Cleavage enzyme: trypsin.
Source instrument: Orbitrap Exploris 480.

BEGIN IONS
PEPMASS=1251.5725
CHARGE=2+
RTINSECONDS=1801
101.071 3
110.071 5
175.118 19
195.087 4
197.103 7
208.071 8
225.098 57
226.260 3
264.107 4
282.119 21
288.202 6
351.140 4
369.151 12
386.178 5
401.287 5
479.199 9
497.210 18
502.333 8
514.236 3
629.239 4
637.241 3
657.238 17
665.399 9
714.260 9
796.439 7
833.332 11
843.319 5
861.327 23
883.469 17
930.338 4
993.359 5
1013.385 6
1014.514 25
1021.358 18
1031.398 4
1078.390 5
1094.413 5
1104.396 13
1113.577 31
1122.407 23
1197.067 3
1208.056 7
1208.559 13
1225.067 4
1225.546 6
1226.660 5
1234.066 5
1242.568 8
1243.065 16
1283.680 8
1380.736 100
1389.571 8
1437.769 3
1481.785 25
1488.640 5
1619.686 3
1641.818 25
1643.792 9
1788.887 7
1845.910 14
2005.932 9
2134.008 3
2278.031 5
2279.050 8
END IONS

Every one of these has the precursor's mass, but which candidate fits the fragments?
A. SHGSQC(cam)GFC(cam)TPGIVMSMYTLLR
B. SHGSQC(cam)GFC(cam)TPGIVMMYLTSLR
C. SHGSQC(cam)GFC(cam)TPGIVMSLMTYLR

Choose A, SHGSQC(cam)GFC(cam)TPGIVMSMYTLLR.

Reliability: near certain
Labelled peaks: 101.071: Imm-Q; 110.071: Imm-H; 175.118: y1; 195.087: internal HG; 197.103: a2; 225.098: b2; 264.107: b3-H2O; 282.119: b3; 288.202: y2; 351.140: b4-H2O; 369.151: b4; 401.287: y3; 479.199: b5-H2O; 497.210: b5; 502.333: y4; 657.238: b6; 665.399: y5; 714.260: b7; 796.439: y6; 833.332: a8; 843.319: b8-H2O; 861.327: b8; 883.469: y7; 993.359: a9; 1014.514: y8; 1021.358: b9; 1094.413: a10; 1104.396: b10-H2O; 1113.577: y9; 1122.407: b10; 1208.056: y21++; 1208.559: y21++ isotope; 1226.660: y10; 1242.568: precursor-H2O++; 1243.065: precursor-NH3++; 1283.680: y11; 1380.736: y12; 1389.571: b13; 1481.785: y13; 1488.640: b14; 1619.686: b15; 1641.818: y14; 1788.887: y15; 1845.910: y16; 2005.932: y17; 2134.008: y18; 2278.031: y20; 2279.050: y20 isotope